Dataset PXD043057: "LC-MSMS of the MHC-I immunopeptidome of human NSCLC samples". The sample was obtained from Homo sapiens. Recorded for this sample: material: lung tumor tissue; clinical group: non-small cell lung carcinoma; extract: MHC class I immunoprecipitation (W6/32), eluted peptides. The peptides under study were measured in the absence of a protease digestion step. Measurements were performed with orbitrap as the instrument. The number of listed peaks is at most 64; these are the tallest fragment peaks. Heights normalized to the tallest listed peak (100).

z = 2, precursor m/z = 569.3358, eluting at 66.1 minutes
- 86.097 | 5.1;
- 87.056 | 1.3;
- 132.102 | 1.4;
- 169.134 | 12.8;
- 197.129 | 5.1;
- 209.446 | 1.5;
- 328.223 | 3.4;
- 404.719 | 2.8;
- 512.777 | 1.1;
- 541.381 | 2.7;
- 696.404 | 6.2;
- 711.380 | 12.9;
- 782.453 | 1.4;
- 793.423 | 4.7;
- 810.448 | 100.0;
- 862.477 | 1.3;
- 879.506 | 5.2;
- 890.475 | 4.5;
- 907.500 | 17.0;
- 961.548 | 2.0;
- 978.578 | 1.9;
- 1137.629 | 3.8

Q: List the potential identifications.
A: VPRTLENPVL
ID confidence: almost certain

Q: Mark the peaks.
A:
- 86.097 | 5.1 L/I immonium;
- 87.056 | 1.3 N immonium;
- 132.102 | 1.4 y1;
- 169.134 | 12.8 a2;
- 197.129 | 5.1 b2;
- 209.446 | 1.5 ?;
- 328.223 | 3.4 y3;
- 404.719 | 2.8 ?;
- 512.777 | 1.1 ?;
- 541.381 | 2.7 ?;
- 696.404 | 6.2 b6;
- 711.380 | 12.9 internal PRTLEN;
- 782.453 | 1.4 a7;
- 793.423 | 4.7 b7-NH3;
- 810.448 | 100.0 b7;
- 862.477 | 1.3 ?;
- 879.506 | 5.2 a8;
- 890.475 | 4.5 b8-NH3;
- 907.500 | 17.0 b8;
- 961.548 | 2.0 ?;
- 978.578 | 1.9 ?;
- 1137.629 | 3.8 ?